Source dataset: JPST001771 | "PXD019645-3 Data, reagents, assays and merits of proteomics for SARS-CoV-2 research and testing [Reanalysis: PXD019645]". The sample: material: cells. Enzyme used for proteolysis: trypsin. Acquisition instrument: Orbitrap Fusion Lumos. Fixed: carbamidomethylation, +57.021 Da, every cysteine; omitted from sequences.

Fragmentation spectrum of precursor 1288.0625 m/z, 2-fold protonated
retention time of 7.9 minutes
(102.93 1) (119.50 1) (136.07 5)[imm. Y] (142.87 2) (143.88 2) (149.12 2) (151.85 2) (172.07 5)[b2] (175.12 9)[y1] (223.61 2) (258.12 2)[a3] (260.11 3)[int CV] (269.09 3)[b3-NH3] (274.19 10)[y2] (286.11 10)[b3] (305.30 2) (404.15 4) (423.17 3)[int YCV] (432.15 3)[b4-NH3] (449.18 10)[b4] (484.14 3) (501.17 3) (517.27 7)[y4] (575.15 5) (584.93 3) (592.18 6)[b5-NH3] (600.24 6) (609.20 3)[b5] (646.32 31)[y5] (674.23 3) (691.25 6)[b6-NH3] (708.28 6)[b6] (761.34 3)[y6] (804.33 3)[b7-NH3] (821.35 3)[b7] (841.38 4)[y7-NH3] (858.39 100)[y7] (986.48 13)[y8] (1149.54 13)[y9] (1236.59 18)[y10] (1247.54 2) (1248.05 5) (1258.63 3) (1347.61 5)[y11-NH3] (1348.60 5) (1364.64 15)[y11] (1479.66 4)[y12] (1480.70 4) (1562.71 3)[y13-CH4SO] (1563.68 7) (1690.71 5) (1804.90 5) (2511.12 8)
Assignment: NGNYCVLQM(ox)DQSYKPDENEVR
Probability: 99%
Calculated mass: 2574.1115 Da | Matched intensity: 79% | Backbone bonds with an ion: 17 of 20 | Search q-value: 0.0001